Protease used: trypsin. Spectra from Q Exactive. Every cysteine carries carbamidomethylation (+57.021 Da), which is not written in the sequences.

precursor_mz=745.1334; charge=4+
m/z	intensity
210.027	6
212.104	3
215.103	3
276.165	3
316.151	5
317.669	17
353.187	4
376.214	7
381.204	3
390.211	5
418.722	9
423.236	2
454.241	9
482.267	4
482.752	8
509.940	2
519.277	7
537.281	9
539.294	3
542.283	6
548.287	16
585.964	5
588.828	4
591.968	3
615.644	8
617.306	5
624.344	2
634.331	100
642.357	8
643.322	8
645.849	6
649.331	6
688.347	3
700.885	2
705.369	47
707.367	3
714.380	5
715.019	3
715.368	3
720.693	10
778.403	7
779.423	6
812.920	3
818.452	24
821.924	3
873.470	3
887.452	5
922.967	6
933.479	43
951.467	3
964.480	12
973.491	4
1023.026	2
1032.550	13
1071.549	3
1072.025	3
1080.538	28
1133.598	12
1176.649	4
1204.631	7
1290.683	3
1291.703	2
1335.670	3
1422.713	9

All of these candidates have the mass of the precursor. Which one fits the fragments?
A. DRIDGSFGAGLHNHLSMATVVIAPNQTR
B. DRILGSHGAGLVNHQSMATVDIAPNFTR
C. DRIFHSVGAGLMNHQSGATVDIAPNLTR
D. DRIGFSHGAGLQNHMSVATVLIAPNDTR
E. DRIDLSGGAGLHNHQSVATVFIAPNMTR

B, that is, DRILGSHGAGLVNHQSMATVDIAPNFTR.

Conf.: 0.99
Ion assignments:
* 276.165 = y2 +TR
* 423.236 = y3 +F
* 537.281 = y4 +N
* 634.331 = y5 +P
* 317.669 = y5++
* 705.369 = y6 +A
* 353.187 = y6++
* 818.452 = y7 +I
* 933.479 = y8 +D
* 1032.550 = y9 +V
* 1133.598 = y10 +T
* 1204.631 = y11 +A
* 1335.670 = y12 +M
* 1422.713 = y13 +S
* 1071.549 = y20++
* 642.357 = b6
* 779.423 = b7 +H
* 390.211 = b7++
* 418.722 = b8++ +G
* 454.241 = b9++ +A
* 482.752 = b10++ +G
* 539.294 = b11++ +L
* 1176.649 = b12 +V
* 588.828 = b12++
* 1290.683 = b13 +N
* 645.849 = b13++
* 714.380 = b14++ +H
* 778.403 = b15++ +Q
* 519.277 = b15+++
* 821.924 = b16++ +S
* 548.287 = b16+++
* 887.452 = b17++ +M
* 591.968 = b17+++
* 922.967 = b18++ +A
* 615.644 = b18+++
* 973.491 = b19++ +T
* 649.331 = b19+++
* 1023.026 = b20++ +V
* 1080.538 = b21++ +D
* 720.693 = b21+++
* 617.306 = y5-NH3
* 688.347 = y6-NH3
* 624.344 = b6-H2O
* 381.204 = b7-H2O++
* 812.920 = b16-H2O++
* 1072.025 = b21-NH3++
* 212.104 = PN internal
* 215.103 = VD internal
* 316.151 = TVD internal